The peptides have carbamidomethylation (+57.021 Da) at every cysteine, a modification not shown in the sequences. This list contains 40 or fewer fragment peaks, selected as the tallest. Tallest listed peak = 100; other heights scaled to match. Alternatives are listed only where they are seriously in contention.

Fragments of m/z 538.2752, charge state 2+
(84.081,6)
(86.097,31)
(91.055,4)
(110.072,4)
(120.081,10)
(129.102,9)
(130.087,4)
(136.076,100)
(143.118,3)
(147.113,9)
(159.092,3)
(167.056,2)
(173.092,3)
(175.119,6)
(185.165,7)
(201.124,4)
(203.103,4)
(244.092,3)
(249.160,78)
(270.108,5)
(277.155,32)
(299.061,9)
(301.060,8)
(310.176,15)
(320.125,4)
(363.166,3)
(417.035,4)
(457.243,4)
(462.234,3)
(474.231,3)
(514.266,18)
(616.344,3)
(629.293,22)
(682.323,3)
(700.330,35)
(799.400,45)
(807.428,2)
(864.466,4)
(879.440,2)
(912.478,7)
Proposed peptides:
#1 YLVAN[Deamidated]GFYK (almost certain, 99%)
Modified residues: deamidation on N5
Calculated monoisotopic mass: 1074.5386 Da
Precursor error: -2.6 ppm
Matched intensity: 83%
Protein's organism: Sordaria macrospora
Explained peaks:
  147.113 y1
  310.176 y2
  457.243 y3
  514.266 y4
  629.293 y5
  700.330 y6
  799.400 y7
  912.478 y8
  277.155 b2
  129.102 y1-H2O
  130.087 y1-NH3
  249.160 a2
  244.092 internal AN[Deamidated]G
  320.125 internal N[Deamidated]GF
  84.081 Imm-K-NH3
  86.097 Imm-L/I
  120.081 Imm-F
  136.076 Imm-Y

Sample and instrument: The sample was sourced from Sordaria macrospora. Sample conditions: material: mycelium; medium: biomalt maize medium (BMM), liquid; time: 3 days growth; extract: anti-TagRFP-T pulldown, in-gel tryptic digest. Proteins were digested with trypsin. MS instrument: Q Exactive HF. Fragment peaks have been charge-reduced to 1+ wherever their charge could be determined.